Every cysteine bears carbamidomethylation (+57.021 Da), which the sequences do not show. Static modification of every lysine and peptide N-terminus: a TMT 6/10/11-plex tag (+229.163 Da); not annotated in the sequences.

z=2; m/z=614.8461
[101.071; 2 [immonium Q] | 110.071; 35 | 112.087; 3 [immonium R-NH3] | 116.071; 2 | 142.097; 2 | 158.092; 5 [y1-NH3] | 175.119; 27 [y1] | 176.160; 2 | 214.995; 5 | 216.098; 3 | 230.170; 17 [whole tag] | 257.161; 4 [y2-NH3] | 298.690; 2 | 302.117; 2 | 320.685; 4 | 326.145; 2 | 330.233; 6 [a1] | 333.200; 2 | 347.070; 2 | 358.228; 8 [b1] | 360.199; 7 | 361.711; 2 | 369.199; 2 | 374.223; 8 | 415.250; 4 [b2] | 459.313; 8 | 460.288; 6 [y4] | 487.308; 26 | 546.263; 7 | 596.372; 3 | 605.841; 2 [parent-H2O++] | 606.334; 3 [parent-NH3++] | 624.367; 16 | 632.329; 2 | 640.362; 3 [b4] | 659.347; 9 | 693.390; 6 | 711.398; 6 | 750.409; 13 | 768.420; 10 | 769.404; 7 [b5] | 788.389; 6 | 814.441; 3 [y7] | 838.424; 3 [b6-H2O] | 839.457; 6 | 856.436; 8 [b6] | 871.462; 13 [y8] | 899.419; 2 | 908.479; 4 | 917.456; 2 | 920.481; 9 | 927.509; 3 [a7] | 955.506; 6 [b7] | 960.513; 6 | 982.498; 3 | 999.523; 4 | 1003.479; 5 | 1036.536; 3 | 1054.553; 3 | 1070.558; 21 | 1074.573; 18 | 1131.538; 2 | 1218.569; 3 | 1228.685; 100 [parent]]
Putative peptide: QGPQESVVR (near certain)
Theoretical neutral mass: 1227.6774 Da
Backbone bonds with an ion: 7 of 8
Protein match: Periplakin (PPL, O60437)
Protein positions: 926-934
Measured neutral mass: 1227.678 Da
Stretches of unproven order: P3-Q4

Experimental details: The sample derives from Homo sapiens. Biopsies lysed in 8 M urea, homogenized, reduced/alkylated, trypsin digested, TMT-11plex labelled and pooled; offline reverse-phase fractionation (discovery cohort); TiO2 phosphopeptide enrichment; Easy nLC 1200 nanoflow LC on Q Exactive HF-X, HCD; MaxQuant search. Conditions of this sample: material: esophageal biopsy; multiplexed: Barrett's esophagus, paired adjacent normal and non-Barrett's control biopsies. Digest: trypsin. Note that the instrument was Q Exactive HF-X. Fragment m/z values are singly charged equivalents where a charge could be assigned, and as recorded otherwise.